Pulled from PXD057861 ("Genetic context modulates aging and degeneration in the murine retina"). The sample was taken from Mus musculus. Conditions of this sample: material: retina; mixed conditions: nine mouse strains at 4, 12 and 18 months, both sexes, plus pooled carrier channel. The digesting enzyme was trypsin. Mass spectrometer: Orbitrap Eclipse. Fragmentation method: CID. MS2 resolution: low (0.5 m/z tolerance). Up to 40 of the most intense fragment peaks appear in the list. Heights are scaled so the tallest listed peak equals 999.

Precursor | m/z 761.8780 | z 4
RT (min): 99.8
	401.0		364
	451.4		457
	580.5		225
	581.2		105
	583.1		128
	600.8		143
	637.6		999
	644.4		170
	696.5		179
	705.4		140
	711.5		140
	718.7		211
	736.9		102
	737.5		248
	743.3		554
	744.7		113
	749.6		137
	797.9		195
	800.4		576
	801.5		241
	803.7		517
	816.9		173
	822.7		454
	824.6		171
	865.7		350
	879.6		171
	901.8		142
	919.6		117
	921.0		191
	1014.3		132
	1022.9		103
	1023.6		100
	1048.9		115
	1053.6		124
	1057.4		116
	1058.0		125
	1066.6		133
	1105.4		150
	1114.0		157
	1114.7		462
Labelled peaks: 401.0: y4(2+); 451.4: y1; 580.5: y2; 637.6: y3; 696.5: b3; 749.6: y12-H2O(2+); 800.4: y4; 801.5: y4 isotope; 822.7: y13(2+) or b12(2+); 824.6: b4; 879.6: y14(2+); 901.8: b14(2+); 921.0: b15-H2O(2+); 1014.3: b17-H2O(2+); 1022.9: b17(2+); 1053.6: b7; 1066.6: b18(2+)
Suggested sequence: [+304.2071]-FMIQGGDFSNQNGTGGESIYGEK[+304.2071]
ID confidence: highly likely
Mods: a TMTpro tag on the N-terminus and a TMTpro tag on K23 | Precursor error: -0.4 ppm | Share of listed intensity explained: 51% | Backbone bonds with an ion: 11 of 22 | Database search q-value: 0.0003 | Taxon: Mus musculus | Precursor neutral mass: 3043.483 Da